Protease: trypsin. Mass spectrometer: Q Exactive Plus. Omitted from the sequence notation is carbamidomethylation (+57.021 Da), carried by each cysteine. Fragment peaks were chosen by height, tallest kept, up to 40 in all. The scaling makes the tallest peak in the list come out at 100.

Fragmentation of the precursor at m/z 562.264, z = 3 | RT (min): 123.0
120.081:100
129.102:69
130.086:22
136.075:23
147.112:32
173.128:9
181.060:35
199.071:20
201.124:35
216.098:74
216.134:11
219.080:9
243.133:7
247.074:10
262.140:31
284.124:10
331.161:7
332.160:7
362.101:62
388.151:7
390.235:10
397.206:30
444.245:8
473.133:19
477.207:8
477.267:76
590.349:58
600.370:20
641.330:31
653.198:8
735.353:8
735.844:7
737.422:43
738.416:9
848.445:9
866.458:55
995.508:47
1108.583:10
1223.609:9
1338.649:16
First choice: SQMDDLEEFLSKDK
Match probability: 99%
Modified residues: none | Molecular formula: C71H113N17O28S | Monoisotopic mass: 1683.7662 Da | Share of listed intensity explained: 80% | Cleavages seen: 12 of 13 | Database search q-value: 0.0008 | Specificity: one end was not made by the enzyme | Stretches of unproven order: S1-Q2
Matched peaks: 120.081 imm F; 129.102 y1-18; 130.086 y1-17; 147.112 y1; 173.128 LS-28 internal; 199.071 b2-17; 201.124 LS internal; 216.098 b2; 216.134 SK internal; 219.080 MD-28 internal; 243.133 LE internal; 247.074 MD internal; 262.140 y2; 331.161 SKD internal; 362.101 MDD internal; 390.235 y3; 444.245 LSKD internal; 477.267 y4; 590.349 y5; 735.353 y12(2+); 737.422 y6; 848.445 y7-18; 866.458 y7; 995.508 y8; 1108.583 y9; 1223.609 y10; 1338.649 y11